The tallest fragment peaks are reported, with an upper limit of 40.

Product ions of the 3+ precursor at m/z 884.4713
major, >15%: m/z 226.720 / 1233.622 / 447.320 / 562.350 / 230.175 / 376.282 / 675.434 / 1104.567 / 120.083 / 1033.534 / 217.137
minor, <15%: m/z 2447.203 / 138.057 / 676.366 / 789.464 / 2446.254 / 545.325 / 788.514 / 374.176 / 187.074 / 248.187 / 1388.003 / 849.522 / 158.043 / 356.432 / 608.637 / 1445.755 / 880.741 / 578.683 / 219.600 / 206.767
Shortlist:
1) (tmt)-VSQ(deam)MIEDAEPFEGEALLDAK(tmt) (confidence 95%)
PTMs: a TMT 6/10/11-plex tag on the N-terminus, deamidation on Q3 and a TMT 6/10/11-plex tag on K20 | Intensity explained: 54% | Cleavages seen: 11 of 19 | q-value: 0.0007 | Observed mass: 2650.392 Da
Annotated peaks: 376.282 is y(1), 447.320 is y(2), 562.350 is y(3), 675.434 is y(4), 788.514 is y(5), 545.325 is b(3), 676.366 is b(4), 789.464 is b(5), 1033.534 is b(7), 1104.567 is b(8), 1233.622 is b(9), 187.074 is int. DA, 374.176 is int. Q(deam)MI, 120.083 is Imm-F, 230.175 is tag ion

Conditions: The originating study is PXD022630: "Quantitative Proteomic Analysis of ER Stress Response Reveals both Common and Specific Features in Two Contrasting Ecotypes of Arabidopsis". Taxon: Arabidopsis thaliana. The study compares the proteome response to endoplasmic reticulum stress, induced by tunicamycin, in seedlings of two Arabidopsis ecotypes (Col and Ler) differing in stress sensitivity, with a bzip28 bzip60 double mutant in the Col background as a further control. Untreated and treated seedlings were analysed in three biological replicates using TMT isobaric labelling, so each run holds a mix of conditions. Cleaved with trypsin. Measured on Q Exactive (HCD).